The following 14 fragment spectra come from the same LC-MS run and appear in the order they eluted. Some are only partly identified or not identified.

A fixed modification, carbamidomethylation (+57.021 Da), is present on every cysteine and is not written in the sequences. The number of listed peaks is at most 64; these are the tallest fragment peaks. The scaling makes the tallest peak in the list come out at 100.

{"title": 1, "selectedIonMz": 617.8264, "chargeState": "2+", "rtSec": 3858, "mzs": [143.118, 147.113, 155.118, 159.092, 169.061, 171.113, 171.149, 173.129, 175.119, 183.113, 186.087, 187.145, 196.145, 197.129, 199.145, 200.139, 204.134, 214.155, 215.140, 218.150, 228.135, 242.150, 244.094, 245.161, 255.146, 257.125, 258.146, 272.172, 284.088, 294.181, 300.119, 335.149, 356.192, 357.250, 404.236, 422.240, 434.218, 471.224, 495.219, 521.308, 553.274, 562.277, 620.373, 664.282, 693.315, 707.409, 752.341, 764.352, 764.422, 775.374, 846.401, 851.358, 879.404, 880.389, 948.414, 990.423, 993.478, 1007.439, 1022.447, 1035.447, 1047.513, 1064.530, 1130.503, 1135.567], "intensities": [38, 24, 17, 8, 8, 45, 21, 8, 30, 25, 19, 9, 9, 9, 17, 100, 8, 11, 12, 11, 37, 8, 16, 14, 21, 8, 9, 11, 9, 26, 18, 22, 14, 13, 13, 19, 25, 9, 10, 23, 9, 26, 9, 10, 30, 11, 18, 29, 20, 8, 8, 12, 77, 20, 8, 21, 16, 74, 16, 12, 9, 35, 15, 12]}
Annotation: 147.113 [y1], 294.181 [y2], 422.240 [y3], 521.308 [y4], 620.373 [y5], 707.409 [y6], 764.422 [y7], 1064.530 [y10], 1135.567 [y11], 171.113 [b2], 228.135 [b3], 356.192 [b4], 471.224 [b5], 1047.513 [y10-NH3], 143.118 [a2], 200.139 [a3], 257.125 [int(AGQ)]
Likeliest peptide: VAGQDGSVVQFK
Confidence: likely
Next best: AVGQDGSVVQFK (unlikely)
The evidence is split between these peptides.
Looks chimeric with: NLQDAMQVCR (2+), giving 175.119 [y1], 335.149 [y2], 434.218 [y3], 562.277 [y4], 693.315 [y5], 764.352 [y6], 1007.439 [y8]

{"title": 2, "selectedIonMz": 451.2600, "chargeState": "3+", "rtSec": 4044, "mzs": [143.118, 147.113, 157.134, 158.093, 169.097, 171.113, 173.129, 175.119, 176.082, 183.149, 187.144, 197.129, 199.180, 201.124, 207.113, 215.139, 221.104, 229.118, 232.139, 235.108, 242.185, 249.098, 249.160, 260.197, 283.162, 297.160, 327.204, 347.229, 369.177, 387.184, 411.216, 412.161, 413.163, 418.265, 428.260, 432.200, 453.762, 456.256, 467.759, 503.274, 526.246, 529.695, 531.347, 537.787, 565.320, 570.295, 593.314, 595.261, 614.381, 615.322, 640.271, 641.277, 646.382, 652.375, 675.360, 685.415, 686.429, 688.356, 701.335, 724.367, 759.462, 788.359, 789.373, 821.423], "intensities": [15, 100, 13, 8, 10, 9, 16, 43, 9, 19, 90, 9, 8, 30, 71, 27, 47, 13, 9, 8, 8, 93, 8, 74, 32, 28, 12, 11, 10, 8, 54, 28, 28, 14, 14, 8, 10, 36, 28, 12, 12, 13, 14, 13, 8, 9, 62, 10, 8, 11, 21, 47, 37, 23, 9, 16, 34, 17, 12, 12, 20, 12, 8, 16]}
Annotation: 147.113 [y1], 260.197 [y2], 347.229 [y3], 418.265 [y4], 531.347 [y5], 646.382 [y6], 759.462 [y7], 456.256 [b4], 593.314 [b5], 297.160 [b5^2+], 821.423 [b7], 411.216 [b7^2+], 467.759 [b8^2+], 503.274 [b9^2+], 242.185 [y2-H2O], 201.124 [y4-NH3^2+], 537.787 [b10-H2O^2+], 428.260 [a4], 565.320 [a5], 387.184 [int(DLAS)]
Likeliest peptide: VRAEHLDLASLK
Confidence: confident
Matched intensity: 39%

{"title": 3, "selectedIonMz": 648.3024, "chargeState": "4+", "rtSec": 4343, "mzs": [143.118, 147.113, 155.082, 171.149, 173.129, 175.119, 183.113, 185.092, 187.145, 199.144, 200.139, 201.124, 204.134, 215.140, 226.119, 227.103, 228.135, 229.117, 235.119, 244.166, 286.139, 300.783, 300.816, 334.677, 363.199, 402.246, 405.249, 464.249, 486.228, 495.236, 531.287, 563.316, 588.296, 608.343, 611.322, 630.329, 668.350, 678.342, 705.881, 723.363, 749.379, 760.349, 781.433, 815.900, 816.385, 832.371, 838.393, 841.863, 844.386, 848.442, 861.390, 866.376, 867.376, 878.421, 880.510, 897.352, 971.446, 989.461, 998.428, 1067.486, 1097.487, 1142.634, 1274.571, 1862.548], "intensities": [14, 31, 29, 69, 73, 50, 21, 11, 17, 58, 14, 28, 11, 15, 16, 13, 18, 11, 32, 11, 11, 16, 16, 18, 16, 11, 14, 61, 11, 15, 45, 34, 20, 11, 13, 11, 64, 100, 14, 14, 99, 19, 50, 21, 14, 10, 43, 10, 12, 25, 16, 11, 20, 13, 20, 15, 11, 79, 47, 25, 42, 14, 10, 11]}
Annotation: 175.119 [y1], 402.246 [y3], 531.287 [y4], 668.350 [y5], 334.677 [y5^2+], 781.433 [y6], 880.510 [y7], 705.881 [y12^2+], 235.119 [b2]
Likeliest peptide: HPEM[Oxidation]ADQAHM[Oxidation]PFTNAVIHEVQR
Confidence: probable
Matched intensity: 18%

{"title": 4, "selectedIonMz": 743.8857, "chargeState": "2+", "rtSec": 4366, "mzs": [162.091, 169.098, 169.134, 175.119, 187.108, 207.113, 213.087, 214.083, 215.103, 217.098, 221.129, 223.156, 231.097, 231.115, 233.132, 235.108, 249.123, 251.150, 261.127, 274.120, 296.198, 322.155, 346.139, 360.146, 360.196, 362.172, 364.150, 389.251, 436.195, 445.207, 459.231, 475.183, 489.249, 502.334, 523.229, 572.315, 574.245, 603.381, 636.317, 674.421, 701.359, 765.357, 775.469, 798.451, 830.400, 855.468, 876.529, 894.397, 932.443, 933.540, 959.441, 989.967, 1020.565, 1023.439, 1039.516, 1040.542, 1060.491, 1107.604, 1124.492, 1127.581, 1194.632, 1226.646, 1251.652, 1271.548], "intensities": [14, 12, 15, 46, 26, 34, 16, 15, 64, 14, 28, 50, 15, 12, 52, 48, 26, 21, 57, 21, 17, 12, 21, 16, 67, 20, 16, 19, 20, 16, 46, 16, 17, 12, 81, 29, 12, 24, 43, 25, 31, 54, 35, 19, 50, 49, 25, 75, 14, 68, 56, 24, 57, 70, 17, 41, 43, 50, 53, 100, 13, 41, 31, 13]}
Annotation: 175.119 [y1], 489.249 [y4], 798.451 [y7], 855.468 [y8], 1040.542 [y10], 1226.646 [y12], 261.127 [b2], 360.196 [b3], 1127.581 [b11], 296.198 [b3-CH4SO], 233.132 [a2]
Likeliest peptide: M[Oxidation]LVSGQGPLVENAR
Confidence: probable
Matched intensity: 24%
Looks chimeric with: FSGSSSGTTATLTIR (2+), giving 235.108 [b2], 389.251 [y3], 502.334 [y4], 603.381 [y5], 674.421 [y6], 775.469 [y7], 933.540 [y9], 1020.565 [y10], 1107.604 [y11], 1194.632 [y12], 1251.652 [y13]

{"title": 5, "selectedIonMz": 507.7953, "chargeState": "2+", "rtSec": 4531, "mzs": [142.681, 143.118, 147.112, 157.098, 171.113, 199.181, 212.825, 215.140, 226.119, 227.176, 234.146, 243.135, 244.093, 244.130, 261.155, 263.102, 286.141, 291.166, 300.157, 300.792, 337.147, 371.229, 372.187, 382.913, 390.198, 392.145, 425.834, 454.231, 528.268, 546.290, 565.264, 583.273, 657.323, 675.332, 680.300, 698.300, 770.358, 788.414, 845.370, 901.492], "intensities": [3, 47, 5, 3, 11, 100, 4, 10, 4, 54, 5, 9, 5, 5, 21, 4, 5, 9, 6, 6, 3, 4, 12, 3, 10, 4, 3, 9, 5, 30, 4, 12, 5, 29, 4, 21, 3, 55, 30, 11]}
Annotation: 147.112 [y1], 261.155 [y2], 390.198 [y3], 546.290 [y5], 675.332 [y6], 788.414 [y7], 901.492 [y8], 227.176 [b2], 244.130 [y2-NH3], 372.187 [y3-H2O], 657.323 [y6-H2O], 199.181 [a2], 157.098 [int(GV)], 215.140 [int(LE-CO)], 243.135 [int(LE)], 244.093 [int(EN)], 286.141 [int(EGV)], 300.157 [int(LEG)]
Likeliest peptide: LLLEGVENK
Confidence: confident
Matched intensity: 66%

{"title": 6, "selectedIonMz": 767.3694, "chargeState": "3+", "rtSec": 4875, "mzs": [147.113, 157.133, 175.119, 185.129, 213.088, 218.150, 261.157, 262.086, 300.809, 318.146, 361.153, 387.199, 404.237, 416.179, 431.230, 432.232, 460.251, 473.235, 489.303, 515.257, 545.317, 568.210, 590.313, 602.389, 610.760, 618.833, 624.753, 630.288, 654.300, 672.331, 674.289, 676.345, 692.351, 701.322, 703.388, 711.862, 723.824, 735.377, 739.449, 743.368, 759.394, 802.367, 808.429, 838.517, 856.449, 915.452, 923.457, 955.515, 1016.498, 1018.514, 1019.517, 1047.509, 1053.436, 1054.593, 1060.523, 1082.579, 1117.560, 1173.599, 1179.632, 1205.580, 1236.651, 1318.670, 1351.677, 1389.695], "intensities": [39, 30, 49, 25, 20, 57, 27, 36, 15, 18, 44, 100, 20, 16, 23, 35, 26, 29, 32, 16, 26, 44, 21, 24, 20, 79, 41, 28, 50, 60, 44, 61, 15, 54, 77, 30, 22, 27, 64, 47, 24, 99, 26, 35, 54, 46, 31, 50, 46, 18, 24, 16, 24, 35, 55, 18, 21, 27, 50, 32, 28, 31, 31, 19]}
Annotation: 175.119 [y1], 387.199 [y3], 630.288 [y5], 701.322 [y6], 802.367 [y7], 915.452 [y8], 1016.498 [y9], 1117.560 [y10], 1053.436 [b10-NH3], 416.179 [int(TAQD)]
Likeliest peptide: QEEGLHAGTM[Oxidation]LTTLTAQDPDR
Confidence: probable
Matched intensity: 21%

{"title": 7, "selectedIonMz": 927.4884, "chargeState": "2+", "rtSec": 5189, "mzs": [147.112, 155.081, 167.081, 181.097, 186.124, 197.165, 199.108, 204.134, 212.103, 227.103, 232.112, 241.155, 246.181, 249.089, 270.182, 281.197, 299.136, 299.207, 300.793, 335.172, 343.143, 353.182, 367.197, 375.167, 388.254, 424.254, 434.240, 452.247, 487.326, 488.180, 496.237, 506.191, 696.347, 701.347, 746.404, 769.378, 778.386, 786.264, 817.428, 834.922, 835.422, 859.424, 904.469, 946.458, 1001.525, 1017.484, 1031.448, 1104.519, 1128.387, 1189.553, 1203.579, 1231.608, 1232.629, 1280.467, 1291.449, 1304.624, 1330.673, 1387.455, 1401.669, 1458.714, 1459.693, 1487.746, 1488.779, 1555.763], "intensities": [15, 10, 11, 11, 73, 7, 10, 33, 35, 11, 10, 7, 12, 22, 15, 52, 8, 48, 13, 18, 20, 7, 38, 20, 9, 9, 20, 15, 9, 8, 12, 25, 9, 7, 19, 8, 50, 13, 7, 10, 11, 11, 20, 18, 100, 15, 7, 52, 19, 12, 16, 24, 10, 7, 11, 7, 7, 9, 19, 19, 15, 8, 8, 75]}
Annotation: 147.112 [y1], 204.134 [y2], 367.197 [y3], 496.237 [y4], 696.347 [y6], 859.424 [y7], 946.458 [y8], 1017.484 [y9], 1104.519 [y10], 1203.579 [y11], 1304.624 [y12], 1401.669 [y13], 701.347 [y13^2+], 1458.714 [y14], 1555.763 [y15], 778.386 [y15^2+], 834.922 [y16^2+], 186.124 [b2], 299.207 [b3], 1487.746 [b15], 769.378 [y15-H2O^2+], 281.197 [b3-H2O], 155.081 [int(PG)], 181.097 [int(PT-H2O)], 199.108 [int(PT)], 353.182 [int(PGPT)], 452.247 [int(PGPTV)], 835.422 [y16^2+ M+1]
Likeliest peptide: GKLPGPTVSASYSLEYGK
Confidence: confident
Matched intensity: 53%

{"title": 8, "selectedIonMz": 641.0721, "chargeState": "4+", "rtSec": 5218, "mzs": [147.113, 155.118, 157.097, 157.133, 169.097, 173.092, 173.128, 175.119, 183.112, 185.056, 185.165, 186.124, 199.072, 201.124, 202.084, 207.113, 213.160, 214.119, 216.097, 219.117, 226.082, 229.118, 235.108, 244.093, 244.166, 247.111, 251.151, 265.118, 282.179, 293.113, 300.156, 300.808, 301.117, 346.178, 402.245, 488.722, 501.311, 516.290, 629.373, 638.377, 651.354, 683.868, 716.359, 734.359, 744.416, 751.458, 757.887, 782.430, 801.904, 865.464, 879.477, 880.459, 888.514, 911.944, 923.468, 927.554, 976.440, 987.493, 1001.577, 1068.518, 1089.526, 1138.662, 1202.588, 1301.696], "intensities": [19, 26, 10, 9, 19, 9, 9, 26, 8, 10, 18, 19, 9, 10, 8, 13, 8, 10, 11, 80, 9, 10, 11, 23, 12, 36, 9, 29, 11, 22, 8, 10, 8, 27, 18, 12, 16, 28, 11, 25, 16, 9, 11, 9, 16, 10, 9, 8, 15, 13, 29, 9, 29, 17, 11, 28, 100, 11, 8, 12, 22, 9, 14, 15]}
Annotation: 175.119 [y1], 402.245 [y4], 501.311 [y5], 638.377 [y6], 751.458 [y7], 888.514 [y8], 1138.662 [y10], 651.354 [y11^2+], 744.416 [y13^2+], 865.464 [y16^2+], 247.111 [b2], 346.178 [b3], 183.112 [b2-CH4SO], 282.179 [b3-CH4SO], 219.117 [a2], 244.093 [int(GAD)]
Likeliest peptide: M[Oxidation]VVNEGADGGQSVYHIHLHVLGGR
Confidence: confident
Matched intensity: 33%

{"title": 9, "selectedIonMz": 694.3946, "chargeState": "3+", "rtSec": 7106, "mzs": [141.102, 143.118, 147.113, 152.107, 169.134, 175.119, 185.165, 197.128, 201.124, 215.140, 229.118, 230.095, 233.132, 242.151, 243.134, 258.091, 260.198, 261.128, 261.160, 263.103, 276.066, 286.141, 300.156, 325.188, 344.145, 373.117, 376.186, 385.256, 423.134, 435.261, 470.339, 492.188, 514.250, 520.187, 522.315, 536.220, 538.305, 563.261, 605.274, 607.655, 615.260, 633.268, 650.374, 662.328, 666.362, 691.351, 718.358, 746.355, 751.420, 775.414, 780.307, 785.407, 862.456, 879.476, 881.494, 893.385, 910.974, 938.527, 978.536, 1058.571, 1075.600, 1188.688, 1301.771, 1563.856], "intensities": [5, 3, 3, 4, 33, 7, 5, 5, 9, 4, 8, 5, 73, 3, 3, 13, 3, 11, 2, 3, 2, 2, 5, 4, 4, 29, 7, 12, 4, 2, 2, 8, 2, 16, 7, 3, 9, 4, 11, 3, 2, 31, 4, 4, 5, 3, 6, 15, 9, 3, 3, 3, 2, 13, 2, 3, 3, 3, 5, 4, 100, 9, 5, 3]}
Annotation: 147.113 [y1], 260.198 [y2], 938.527 [y8], 229.118 [b2], 300.156 [b3], 201.124 [a2]
Likeliest peptide: VEAAVGKDLFLEAHEVILK
Confidence: unlikely
Looks chimeric with: M[Oxidation]IPCDFLIPVQTQHPIR (3+), giving 175.119 [y1], 261.128 [b2], 385.256 [y3], 522.315 [y4], 650.374 [y5], 751.420 [y6], 780.307 [b6], 879.476 [y7], 893.385 [b7], 1075.600 [y9], 1188.688 [y10], 1301.771 [y11]

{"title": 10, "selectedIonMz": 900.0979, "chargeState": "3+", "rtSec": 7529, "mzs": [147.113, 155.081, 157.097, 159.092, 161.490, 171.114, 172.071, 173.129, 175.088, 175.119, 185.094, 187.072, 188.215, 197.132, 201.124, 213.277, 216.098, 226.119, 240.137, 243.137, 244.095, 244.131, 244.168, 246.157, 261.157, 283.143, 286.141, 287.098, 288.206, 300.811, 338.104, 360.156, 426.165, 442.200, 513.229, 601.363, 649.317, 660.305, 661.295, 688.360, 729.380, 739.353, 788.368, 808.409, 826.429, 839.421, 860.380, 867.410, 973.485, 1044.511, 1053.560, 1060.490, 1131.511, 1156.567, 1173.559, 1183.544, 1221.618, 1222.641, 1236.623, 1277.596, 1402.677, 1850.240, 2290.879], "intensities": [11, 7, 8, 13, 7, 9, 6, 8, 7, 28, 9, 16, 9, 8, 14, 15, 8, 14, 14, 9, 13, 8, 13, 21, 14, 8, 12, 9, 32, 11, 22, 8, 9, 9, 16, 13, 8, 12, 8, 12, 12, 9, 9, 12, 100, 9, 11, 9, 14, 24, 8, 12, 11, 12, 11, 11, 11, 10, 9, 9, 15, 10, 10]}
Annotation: 147.113 [y1], 261.157 [y2], 729.380 [y6], 826.429 [y7], 973.485 [y8], 1044.511 [y9], 187.072 [b2], 286.141 [b3], 649.317 [b6], 867.410 [b8], 244.131 [y2-NH3], 243.137 [y4-H2O^2+], 808.409 [y7-H2O], 513.229 [int(PTNEA)], 660.305 [int(PTNEAF)]
Likeliest peptide: EGVYTVFAPTNEAFQAM[Oxidation]PPEELNK
Confidence: probable
Matched intensity: 33%

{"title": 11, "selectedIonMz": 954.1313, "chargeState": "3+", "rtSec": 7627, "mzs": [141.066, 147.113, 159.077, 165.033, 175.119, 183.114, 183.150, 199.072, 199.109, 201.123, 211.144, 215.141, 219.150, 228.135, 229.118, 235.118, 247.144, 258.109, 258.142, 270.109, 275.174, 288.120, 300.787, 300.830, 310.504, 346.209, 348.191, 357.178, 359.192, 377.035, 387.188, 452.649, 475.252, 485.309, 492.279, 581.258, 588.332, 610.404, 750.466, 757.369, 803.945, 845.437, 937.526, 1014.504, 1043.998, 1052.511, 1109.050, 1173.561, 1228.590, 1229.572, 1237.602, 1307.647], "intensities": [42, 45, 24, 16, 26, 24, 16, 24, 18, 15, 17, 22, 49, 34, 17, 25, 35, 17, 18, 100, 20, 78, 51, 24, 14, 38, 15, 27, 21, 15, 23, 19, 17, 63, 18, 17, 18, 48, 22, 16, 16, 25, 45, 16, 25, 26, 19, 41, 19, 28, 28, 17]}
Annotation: 147.113 [y1], 275.174 [y2], 346.209 [y3], 475.252 [y4], 588.332 [y5], 359.192 [y6^2+], 845.437 [y7], 1052.511 [y18^2+], 1109.050 [y19^2+], 1173.561 [y20^2+], 1237.602 [y21^2+], 159.077 [b2], 288.120 [b3], 387.188 [b4], 757.369 [b7], 258.142 [y2-NH3], 1043.998 [y18-NH3^2+], 1228.590 [y21-H2O^2+], 141.066 [b2-H2O], 270.109 [b3-H2O], 183.114 [int(SL-H2O)], 201.123 [int(SL)], 228.135 [int(VQ)], 229.118 [int(EV)], 258.109 [int(QE)], 357.178 [int(EVQ)]
Likeliest peptide: ASEVQELQNDLDRETSSLQELEAQK
Confidence: confident
Matched intensity: 53%

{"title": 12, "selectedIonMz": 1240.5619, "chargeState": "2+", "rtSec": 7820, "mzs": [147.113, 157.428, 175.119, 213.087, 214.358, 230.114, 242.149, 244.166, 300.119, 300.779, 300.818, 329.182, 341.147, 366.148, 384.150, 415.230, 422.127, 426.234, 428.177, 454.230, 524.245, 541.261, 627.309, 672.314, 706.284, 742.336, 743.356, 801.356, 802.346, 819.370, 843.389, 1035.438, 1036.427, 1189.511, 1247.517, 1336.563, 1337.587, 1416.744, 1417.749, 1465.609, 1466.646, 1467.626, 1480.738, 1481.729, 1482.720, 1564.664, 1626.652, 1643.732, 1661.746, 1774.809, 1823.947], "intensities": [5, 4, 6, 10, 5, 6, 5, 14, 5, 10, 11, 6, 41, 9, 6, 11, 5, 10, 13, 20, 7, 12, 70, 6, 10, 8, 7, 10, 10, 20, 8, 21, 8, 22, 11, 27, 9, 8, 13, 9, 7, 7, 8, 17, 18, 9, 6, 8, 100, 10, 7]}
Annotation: 147.113 [y1], 244.166 [y2], 415.230 [y4], 627.309 [y6], 742.336 [y7], 843.389 [y8], 1189.511 [y12], 1336.563 [y13], 1465.609 [y14], 1661.746 [y16], 1774.809 [y17], 366.148 [b3], 706.284 [b6], 819.370 [b7], 1643.732 [y16-H2O], 801.356 [b7-H2O], 802.346 [b7-NH3], 213.087 [int(PD)], 242.149 [int(QL)], 300.119 [int(SPD)], 341.147 [int(PDQ)], 384.150 [int(PDGN)], 428.177 [int(SPDQ)], 454.230 [int(PDQL)]
Likeliest peptide: FMSPDQLPVEFGGTMTDPDGNPK
Confidence: confident
Matched intensity: 65%

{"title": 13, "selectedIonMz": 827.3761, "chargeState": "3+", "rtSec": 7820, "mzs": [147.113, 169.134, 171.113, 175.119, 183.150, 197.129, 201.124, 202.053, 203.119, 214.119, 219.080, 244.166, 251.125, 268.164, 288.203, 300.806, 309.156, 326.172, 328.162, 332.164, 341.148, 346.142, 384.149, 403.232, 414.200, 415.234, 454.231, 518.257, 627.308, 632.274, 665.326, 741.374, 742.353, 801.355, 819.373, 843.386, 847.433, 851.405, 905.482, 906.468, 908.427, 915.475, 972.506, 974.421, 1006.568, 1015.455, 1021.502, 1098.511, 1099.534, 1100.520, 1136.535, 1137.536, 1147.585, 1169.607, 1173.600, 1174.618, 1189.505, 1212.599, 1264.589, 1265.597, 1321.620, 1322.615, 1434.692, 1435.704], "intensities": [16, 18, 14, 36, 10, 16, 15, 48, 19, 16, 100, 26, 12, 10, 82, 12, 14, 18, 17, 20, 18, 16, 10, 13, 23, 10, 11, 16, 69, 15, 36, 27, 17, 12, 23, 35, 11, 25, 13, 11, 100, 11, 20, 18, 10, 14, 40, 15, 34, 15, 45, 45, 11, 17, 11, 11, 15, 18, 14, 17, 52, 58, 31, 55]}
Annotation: 147.113 [y1], 244.166 [y2], 415.234 [y4], 627.308 [y6], 843.386 [y8], 974.421 [y9], 1189.505 [y12], 819.373 [b7], 801.355 [b7-H2O], 251.125 [a2]
Likeliest peptide: FMSPDQLPVEFGGTMTDPDGNPK
Confidence: probable
Matched intensity: 15%
Looks chimeric with: AM[Oxidation]LGQDIGWFDDLR (2+), giving 175.119 [y1], 219.080 [b2], 288.203 [y2], 332.164 [b3], 403.232 [y3], 518.257 [y4], 632.274 [b6], 665.326 [y5], 851.405 [y6], 908.427 [y7], 1136.535 [y9], 1264.589 [y10], 1321.620 [y11], 1434.692 [y12]

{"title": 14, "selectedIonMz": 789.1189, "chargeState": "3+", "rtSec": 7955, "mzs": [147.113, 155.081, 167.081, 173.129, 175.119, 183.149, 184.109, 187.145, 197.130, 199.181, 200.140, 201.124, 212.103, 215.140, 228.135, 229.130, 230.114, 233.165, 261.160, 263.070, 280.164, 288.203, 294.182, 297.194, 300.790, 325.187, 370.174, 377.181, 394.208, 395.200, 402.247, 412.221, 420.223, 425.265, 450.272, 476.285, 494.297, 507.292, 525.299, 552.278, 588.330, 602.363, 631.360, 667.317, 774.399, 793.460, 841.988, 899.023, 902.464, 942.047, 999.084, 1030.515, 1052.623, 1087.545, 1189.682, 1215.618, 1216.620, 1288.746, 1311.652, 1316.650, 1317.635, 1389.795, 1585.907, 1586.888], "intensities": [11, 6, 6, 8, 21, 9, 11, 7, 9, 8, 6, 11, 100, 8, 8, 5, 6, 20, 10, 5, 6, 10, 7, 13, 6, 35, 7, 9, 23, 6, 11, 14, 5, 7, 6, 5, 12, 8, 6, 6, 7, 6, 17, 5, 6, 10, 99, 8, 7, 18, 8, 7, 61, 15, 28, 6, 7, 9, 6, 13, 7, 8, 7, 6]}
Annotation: 175.119 [y1], 288.203 [y2], 1052.623 [y10], 1189.682 [y11], 1288.746 [y12], 1389.795 [y13], 1585.907 [y15], 793.460 [y15^2+], 841.988 [y16^2+], 942.047 [y18^2+], 370.174 [b4], 552.278 [b6-H2O], 228.135 [a3], 294.182 [int(PPV)], 325.187 [int(PNI)], 412.221 [int(PNIS)], 494.297 [int(PPVTV)], 525.299 [int(PNISL)], 631.360 [int(PPVTVH)]
Likeliest peptide: SAPNISLPPVTVHPGQALQLGLR
Confidence: probable
Matched intensity: 45%

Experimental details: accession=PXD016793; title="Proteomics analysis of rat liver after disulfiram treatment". The sample was sourced from Rattus norvegicus. Sample conditions: strain: Sprague-Dawley; material: liver; treatment: none (standard diet alone); dose: 0 mg/kg body weight; medium: standard diet; time: 12 weeks. Peptides were generated by digestion with trypsin. MS/MS on Q Exactive, fragmentation by HCD.